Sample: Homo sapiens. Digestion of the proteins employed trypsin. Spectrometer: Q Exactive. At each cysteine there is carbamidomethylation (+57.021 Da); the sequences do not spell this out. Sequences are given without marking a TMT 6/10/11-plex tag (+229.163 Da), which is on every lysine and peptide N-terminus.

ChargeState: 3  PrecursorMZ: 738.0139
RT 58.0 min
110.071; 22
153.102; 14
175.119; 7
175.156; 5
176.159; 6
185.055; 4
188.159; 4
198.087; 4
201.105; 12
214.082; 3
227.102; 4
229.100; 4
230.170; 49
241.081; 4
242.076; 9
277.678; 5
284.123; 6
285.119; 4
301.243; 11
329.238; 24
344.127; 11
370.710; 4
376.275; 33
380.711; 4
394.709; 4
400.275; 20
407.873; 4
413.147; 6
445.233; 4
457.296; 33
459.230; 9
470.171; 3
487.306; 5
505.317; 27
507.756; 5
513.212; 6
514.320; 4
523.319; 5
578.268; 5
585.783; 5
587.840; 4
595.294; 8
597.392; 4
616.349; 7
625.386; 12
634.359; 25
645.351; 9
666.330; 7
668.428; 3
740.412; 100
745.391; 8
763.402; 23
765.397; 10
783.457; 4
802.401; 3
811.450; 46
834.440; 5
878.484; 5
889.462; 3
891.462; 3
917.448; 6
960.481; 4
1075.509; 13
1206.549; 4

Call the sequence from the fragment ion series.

The 3+ precursor at m/z 738.0139 corresponds to a neutral mass of 2211.020 Da.

Start at 19.018 (water plus a proton) and follow the y series from the C-terminus:
y1 376.275: +357.257 = K(+229.16)
y2 505.317: +129.042 = E
y3 634.359: +129.042 = E
y4 763.402: +129.043 = E
y5 834.440: +71.038 = A
y6 891.462: +57.022 = G
Last y ion to whole peptide (MH+): 1320.57 = a stretch of undetermined residues

Reading the b ions from the N-terminus, with a proton (1.007) as the start:
b1 329.238: +328.231 = V with the terminal +229.16
b2 400.275: +71.037 = A
b3 457.296: +57.021 = G
b5 625.386: +168.090 = a gap that may be A + P (this step gives no order)
b6 740.412: +115.026 = D
b7 811.450: +71.038 = A

Between the cleavages of b 811.450 and y 891.462, by the precursor mass: 510.12 = a stretch of undetermined residues

Result: VAG<gap 168.090>DA<gap 510.12>GAEEEK, incomplete where a mass is shown.

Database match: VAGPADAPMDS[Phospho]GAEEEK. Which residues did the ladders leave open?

PA accounts for the 168.090 gap (calc. 168.090).
PMDS[Phospho] accounts for the 510.12 gap (calc. 510.119).
Its calculated mass is 2211.017 Da, and the precursor gives 2211.020.

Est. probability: 99%
What each peak is:
201.105,internal PM-CO
229.100,internal PM
230.170,whole tag
284.123,internal PAD
301.243,a1
329.238,b1
344.127,internal PMD
376.275,y1
400.275,b2
457.296,b3
487.306,y2-H2O
505.317,y2
597.392,a5
616.349,y3-H2O
625.386,b5
634.359,y3
740.412,b6
745.391,y4-H2O
763.402,y4
783.457,a7
811.450,b7
834.440,y5
891.462,y6
960.481,y7-H3PO4
1075.509,y8-H3PO4
1206.549,y9-H3PO4